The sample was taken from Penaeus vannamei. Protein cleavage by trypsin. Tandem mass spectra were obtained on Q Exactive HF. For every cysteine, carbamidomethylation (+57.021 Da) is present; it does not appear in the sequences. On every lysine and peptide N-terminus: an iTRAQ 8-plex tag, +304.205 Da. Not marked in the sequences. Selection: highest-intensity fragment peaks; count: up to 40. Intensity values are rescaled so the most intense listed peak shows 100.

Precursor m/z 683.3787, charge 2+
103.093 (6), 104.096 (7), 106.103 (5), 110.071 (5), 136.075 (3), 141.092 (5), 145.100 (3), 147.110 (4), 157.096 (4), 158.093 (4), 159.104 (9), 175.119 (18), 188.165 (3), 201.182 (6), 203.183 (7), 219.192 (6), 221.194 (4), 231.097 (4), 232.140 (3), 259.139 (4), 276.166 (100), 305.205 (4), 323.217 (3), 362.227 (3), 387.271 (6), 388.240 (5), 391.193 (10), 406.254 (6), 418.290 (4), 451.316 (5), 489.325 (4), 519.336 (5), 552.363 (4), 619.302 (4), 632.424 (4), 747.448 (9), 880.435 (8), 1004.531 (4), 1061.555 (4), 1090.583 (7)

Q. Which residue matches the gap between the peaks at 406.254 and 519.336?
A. Peak-to-peak difference 113.082; matches leucine or isoleucine (L/I), residue mass 113.084.

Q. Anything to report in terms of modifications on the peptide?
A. Yes, the peptide is modified: deamidation on N7.

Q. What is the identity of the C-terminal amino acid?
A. Arginine (R)

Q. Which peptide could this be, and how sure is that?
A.
1. TLLDIDN[Deamidated]TR - very high, 99%

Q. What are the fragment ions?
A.
175.119 → y1
276.166 → y2
391.193 → y3
619.302 → y5
406.254 → b1
519.336 → b2
632.424 → b3
747.448 → b4
1090.583 → b7
158.093 → y1-NH3
259.139 → y2-NH3

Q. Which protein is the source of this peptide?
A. Keratin, type I cytoskeletal 9 (KRT9, P35527, Homo sapiens), residues 225 to 233.

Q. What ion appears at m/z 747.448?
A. The peak at m/z 747.448 belongs to b4, i.e. the first 4 residues (TLLD), charge 1+.